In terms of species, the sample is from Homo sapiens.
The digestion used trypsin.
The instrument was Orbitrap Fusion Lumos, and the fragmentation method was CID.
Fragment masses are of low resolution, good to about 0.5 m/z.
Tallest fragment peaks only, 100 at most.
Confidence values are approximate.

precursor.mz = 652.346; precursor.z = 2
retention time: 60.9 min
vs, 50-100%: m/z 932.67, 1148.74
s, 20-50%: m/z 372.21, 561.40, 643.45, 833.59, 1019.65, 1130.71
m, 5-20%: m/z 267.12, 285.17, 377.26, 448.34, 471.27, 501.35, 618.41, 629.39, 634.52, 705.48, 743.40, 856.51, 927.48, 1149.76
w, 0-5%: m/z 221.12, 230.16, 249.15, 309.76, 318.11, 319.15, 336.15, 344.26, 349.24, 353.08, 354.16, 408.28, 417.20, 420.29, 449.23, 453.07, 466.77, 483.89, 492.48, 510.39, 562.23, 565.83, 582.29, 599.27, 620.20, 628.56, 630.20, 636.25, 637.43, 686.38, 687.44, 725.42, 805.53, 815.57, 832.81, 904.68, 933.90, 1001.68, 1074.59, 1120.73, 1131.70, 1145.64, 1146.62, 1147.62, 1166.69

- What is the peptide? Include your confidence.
  [+229.1629]-FAIGSQVSEH, probability 99%

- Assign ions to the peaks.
  y(2)-H2O	267.12
y(2)	285.17
y(3)	372.21
b(1)	377.26
b(2)	448.34
b(2) 13C	449.23
y(4)	471.27
b(3)	561.40
b(3) 13C	562.23
b(4)	618.41
precursor-H2O++	643.45
b(5)-H2O	687.44
b(5)	705.48
y(7)	743.40
a(6)	805.53
b(6)-H2O	815.57
b(6)	833.59
y(8)	856.51
a(7)	904.68
y(9)	927.48
b(7)	932.67
b(8)-H2O	1001.68
b(8)	1019.65
a(9)	1120.73
b(9)-H2O	1130.71
b(9)	1148.74
b(9) 13C	1149.76

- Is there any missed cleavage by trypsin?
  There are none.

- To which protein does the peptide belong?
  DNA replication licensing factor MCM5 (MCM5, P33992), residues 683 to 692.